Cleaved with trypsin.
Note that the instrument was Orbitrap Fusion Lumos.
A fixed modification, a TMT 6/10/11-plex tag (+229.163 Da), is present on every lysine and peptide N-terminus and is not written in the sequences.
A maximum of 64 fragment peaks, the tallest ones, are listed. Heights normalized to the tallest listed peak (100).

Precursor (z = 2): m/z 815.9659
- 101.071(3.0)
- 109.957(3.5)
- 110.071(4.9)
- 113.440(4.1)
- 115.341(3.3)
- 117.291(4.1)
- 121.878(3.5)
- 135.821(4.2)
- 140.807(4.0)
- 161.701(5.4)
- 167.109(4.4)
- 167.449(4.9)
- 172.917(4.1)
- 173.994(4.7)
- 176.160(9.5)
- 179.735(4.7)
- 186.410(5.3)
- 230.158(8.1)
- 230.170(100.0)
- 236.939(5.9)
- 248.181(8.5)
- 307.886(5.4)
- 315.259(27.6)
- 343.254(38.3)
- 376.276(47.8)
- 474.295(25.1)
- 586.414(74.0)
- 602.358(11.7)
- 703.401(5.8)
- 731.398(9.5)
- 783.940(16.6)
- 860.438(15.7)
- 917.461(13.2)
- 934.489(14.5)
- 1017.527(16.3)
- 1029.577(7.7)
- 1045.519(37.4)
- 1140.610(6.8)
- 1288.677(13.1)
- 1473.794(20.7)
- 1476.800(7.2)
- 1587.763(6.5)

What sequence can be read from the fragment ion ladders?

Given a precursor m/z of 815.9659 and a charge of 2+, the neutral mass equals 1629.917 Da.

In the y series, reading runs from the C-terminus and begins at water plus a proton (19.018):
y1 376.276: +357.258 = K(+229.16)
y3 586.414: +210.138 = possibly L/I + P (order not shown)
y 1029.577: +443.163 = a stretch that the mass alone does not identify
y 1288.677: +259.100 = possibly C + R, or M + Q (order not shown)
Final y -> MH+: 342.25 = L/I with the terminal +229.16

Reading the b ions from the N-terminus, with a proton (1.007) as the start:
b1 343.254: +342.247 = L/I with the terminal +229.16
b2 474.295: +131.041 = M
b3 602.358: +128.063 = Q
b4 731.398: +129.040 = E
b5 860.438: +129.040 = E
b6 917.461: +57.023 = G
b7 1045.519: +128.058 = Q
Between the last b ion and the whole peptide (MH+ - H2O): 567.39 = a stretch that the mass alone does not identify

Combined: LMQEEGQ<gap 210.138>K. These steps give only the mass of each gap. Mass does not tell L from I, so L stands for either.

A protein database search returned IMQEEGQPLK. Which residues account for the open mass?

PL accounts for the 210.138 gap (calc. 210.137).
The peptide's calculated mass is 1629.917 Da.

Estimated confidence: 99%
Fragment annotation: intact tag = 230.170, y3 = 586.414, y1 = 376.276, b1 = 343.254, b7 = 1045.519, a1 = 315.259, b2 = 474.295, a7 = 1017.527, b5 = 860.438, b6 = 917.461, y9 = 1288.677, b3 = 602.358, b4 = 731.398, y7 = 1029.577, y8-17 = 1140.610, a4 = 703.401, immonium Q = 101.071